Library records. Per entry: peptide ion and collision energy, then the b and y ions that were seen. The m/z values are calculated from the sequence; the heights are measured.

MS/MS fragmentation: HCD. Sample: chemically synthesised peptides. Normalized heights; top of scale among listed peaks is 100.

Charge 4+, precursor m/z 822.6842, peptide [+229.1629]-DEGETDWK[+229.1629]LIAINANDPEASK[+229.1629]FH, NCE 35
156.077 52 y1
303.145 16 y2
330.705 2 y3^2+
345.197 9 b1
374.221 8 y4^2+
409.740 20 y5^2+
474.240 14 b2
522.787 100 y7^2+
531.261 2 b3
580.301 6 y8^2+
637.322 3 y9^2+
660.304 9 b4
660.403 5 y3
672.841 3 y10^2+
710.361 57 b8^2+
747.435 18 y4
761.352 3 b5
766.904 64 b9^2+
804.786 3 y17^3+
823.445 84 b10^2+
858.964 71 b11^2+
876.378 31 b6
915.506 26 b12^2+
947.515 7 y6
972.528 23 b13^2+
995.864 6 b21^3+
1008.046 9 b14^2+
1044.568 34 y7
1044.887 4 b22^3+
1062.458 3 b7
1065.068 8 b15^2+
1122.581 43 b16^2+
1159.594 4 y8
1273.637 3 y9
1458.718 2 y11

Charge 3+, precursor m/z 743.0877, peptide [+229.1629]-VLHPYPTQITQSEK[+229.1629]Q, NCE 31
147.076 2 y1
290.194 19 b3^2+
329.239 9 b1
338.721 11 b4^2+
420.252 36 b5^2+
442.323 30 b2
468.779 2 b6^2+
475.261 2 y6^2+
504.334 21 y2
519.303 9 b7^2+
579.382 100 b3
583.332 34 b8^2+
595.833 1 y8^2+
633.377 14 y3
639.874 17 b9^2+
646.356 1 y9^2+
676.434 8 b4
690.398 4 b10^2+
694.883 18 y10^2+
720.409 40 y4
754.427 3 b11^2+
776.414 2 y11^2+
797.943 1 b12^2+
824.941 4 y12^2+
839.498 51 b5
848.468 22 y5
949.515 49 y6
1037.598 2 b7
1062.599 15 y7
1165.657 2 b8
1190.658 6 y8
1278.741 1 b9
1291.706 4 y9
1388.758 14 y10

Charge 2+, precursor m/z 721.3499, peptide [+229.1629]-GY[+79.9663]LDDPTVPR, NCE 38
175.119 5 y1
272.172 16 y2
287.192 3 b1
371.240 2 y3
530.221 4 b2
569.341 100 y5
643.305 3 b3
684.367 7 y6
758.332 18 b4
873.359 59 b5

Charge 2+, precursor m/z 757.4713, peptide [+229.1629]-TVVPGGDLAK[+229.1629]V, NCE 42
331.218 73 b1
430.286 100 b2
475.344 18 y2
529.355 49 b3
546.381 14 y3
659.465 17 y4
698.932 2 b10^2+
774.492 2 y5
855.477 8 b7
888.535 6 y7
968.561 2 b8
985.588 37 y8
1039.599 1 b9
1084.656 5 y9
1183.725 1 y10

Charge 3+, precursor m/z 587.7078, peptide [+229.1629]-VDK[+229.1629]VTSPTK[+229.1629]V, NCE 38
329.239 33 b1
337.226 11 y4^2+
401.265 53 b3^2+
444.266 100 b2
450.800 67 b4^2+
475.344 22 y2
501.323 72 b5^2+
544.839 78 b6^2+
576.392 17 y3
593.366 3 b7^2+
643.890 14 b8^2+
659.429 94 y8^2+
673.445 94 y4
716.942 42 y9^2+
760.477 47 y5
801.523 11 b3
861.524 39 y6
900.592 6 b4
960.593 11 y7
1001.640 6 b5
1088.672 8 b6

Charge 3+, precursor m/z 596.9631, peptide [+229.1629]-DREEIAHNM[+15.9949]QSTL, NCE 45
132.102 8 y1
233.150 10 y2
251.153 5 b2^2+
315.674 5 b3^2+
345.197 9 b1
380.195 35 b4^2+
436.737 21 b5^2+
472.256 95 b6^2+
501.298 2 b2
540.785 100 b7^2+
597.807 51 b8^2+
630.341 4 b3
671.325 3 b9^2+
759.383 12 b4
872.468 8 b5
943.505 21 b6
1080.564 2 b7